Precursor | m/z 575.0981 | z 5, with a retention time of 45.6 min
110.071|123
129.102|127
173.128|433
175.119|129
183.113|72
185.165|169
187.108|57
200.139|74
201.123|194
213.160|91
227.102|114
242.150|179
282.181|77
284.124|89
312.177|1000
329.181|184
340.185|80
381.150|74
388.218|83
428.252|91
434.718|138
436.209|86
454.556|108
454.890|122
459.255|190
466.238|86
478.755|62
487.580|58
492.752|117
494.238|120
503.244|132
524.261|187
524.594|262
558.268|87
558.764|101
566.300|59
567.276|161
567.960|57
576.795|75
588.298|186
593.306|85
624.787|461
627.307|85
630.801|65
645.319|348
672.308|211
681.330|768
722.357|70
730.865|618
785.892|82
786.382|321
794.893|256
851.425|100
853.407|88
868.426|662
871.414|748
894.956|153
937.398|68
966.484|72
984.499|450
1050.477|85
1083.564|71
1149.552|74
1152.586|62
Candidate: KTSAAEGPELVSLQVLDQHPVGTSDHR (99%)
Modified residues: none | Theoretical neutral mass: 2870.4522 Da | Intensity explained: 88% | Bond coverage: 18 of 26 | Protein: MHC class I polypeptide-related sequence A (MICA, Q29983) | Protein positions: 334-360 | Species: Homo sapiens | Observed mass: 2870.454 Da | Stretches of unproven order: K1-A4, P8-E9, P20-V21, G22-D25
Peak annotations: [(175.12, "y1"), (312.18, "y2"), (672.31, "y6"), (868.43, "y8"), (434.72, "y8^2"), (503.24, "y9^2"), (567.28, "y10^2"), (624.79, "y11^2"), (681.33, "y12^2"), (454.56, "y12^3"), (730.87, "y13^2"), (487.58, "y13^3"), (794.89, "y14^2"), (567.96, "y15^3"), (894.96, "y16^2"), (388.22, "b4"), (459.26, "b5"), (588.30, "b6"), (645.32, "b7"), (871.41, "b9"), (436.21, "b9^2"), (984.50, "b10"), (492.75, "b10^2"), (1083.56, "b11"), (494.24, "y9-H2O^2"), (558.27, "y10-H2O^2"), (558.76, "y10-NH3^2"), (722.36, "y13-NH3^2"), (785.89, "y14-H2O^2"), (786.38, "y14-NH3^2"), (627.31, "b7-H2O"), (853.41, "b9-H2O"), (966.48, "b10-H2O"), (1152.59, "b12-H2O"), (576.80, "b12-H2O^2"), (173.13, "internal SL-CO"), (183.11, "internal SL-H2O"), (185.17, "internal LV-CO"), (187.11, "internal VS"), (201.12, "internal SL"), (213.16, "internal LV"), (227.10, "internal PE"), (242.15, "internal LQ"), (284.12, "internal EGP"), (329.18, "internal SLQ"), (340.19, "internal PEL"), (381.15, "internal DQH"), (428.25, "internal VSLQ"), (110.07, "imm H"), (454.89, "y12^3+i")]

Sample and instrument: This one is from Homo sapiens. Protease for the digest: trypsin. The fragmentation method was HCD.